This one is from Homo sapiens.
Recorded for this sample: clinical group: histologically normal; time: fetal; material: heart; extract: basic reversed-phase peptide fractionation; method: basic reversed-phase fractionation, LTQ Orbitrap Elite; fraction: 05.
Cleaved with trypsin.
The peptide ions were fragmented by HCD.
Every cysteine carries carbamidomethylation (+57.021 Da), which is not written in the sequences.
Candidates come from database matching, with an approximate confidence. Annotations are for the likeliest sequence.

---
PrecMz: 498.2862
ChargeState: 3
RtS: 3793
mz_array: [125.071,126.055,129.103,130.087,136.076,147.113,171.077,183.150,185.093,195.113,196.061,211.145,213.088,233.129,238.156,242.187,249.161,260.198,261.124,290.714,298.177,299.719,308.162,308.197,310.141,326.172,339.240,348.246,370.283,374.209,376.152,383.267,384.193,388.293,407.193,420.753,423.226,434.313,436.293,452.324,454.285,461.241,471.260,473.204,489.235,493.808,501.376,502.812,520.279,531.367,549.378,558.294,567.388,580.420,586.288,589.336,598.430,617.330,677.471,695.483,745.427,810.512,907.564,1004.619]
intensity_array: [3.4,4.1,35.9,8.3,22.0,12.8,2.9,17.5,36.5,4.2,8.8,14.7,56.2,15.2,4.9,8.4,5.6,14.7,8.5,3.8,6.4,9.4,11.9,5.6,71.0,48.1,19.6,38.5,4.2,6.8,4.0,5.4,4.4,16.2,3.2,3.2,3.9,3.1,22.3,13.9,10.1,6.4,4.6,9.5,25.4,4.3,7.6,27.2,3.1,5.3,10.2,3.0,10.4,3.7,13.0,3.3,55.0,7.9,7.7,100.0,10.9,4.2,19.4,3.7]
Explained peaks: 129.103 is y1-H2O; 130.087 is y1-NH3; 136.076 is imm(Y); 147.113 is y1; 183.150 is int PI-CO; 185.093 is a2; 195.113 is int PP; 211.145 is int PI; 213.088 is b2; 233.129 is int YP-CO; 242.187 is y2-H2O; 260.198 is y2; 261.124 is int YP; 298.177 is a3; 299.719 is y5++; 308.162 is b3-H2O; 308.197 is int PPI; 310.141 is int PPD; 326.172 is b3; 339.240 is int PIK; 348.246 is y6++; 370.283 is y3-H2O; 374.209 is int PIY; 388.293 is y3; 407.193 is int PPDP; 423.226 is int DPPI; 436.293 is int PPIK; 452.324 is int PIKL; 454.285 is y8++; 461.241 is a4; 471.260 is int PIYP; 473.204 is int YPPD; 489.235 is b4; 493.808 is y9-H2O++; 501.376 is y4; 502.812 is y9++; 520.279 is int PDPPI; 549.378 is int PPIKL; 558.294 is a5; 586.288 is b5; 598.430 is y5; 617.330 is b11++; 695.483 is y6; 810.512 is y7; 907.564 is y8; 1004.619 is y9
Rank 1: DPIYPPDPPIKLK
Probability correct: 99%
PTMs: none; Formula: C72H113N15O19; Error: +2.0 ppm; Intensity explained: 90%; Cleavages seen: 11 of 12; Organism: Homo sapiens; Precursor neutral mass: 1491.837 Da